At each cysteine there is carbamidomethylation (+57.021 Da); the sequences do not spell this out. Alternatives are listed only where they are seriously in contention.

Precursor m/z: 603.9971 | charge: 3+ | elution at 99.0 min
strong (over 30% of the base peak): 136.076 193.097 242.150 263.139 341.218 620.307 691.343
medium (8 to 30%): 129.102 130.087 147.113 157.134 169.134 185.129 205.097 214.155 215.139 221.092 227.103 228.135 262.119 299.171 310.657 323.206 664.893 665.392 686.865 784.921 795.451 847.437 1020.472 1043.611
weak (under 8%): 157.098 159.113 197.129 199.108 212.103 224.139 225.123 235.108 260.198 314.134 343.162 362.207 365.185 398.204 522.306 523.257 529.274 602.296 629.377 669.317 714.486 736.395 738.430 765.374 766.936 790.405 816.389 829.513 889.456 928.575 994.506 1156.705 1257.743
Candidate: GYGGFATLDVDKVNLIK
Match probability: 99%
Modified residues: none
Molecular formula: C83H132N20O25
Calculated monoisotopic mass: 1808.9672 Da
Matched intensity: 45%
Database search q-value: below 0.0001
Order not fixed by the main ion series: G1-Y2, K12-L15
Ion assignments:
129.102,y1-H2O
130.087,y1-NH3
136.076,immonium Y
147.113,y1
193.097,a2
221.092,b2
260.198,y2
262.119,internal GGF
341.218,internal NLI
522.306,y9^2
629.377,y11^2
664.893,y12^2
665.392,y12^2+i
714.486,y6
738.430,y13^2
766.936,y14^2
795.451,y15^2
829.513,y7
928.575,y8
1043.611,y9
1156.705,y10
1257.743,y11

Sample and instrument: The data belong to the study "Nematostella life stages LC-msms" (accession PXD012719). Taxon: Nematostella vectensis. Proteolysis was carried out with trypsin. Which instrument and fragmentation? Q Exactive and HCD.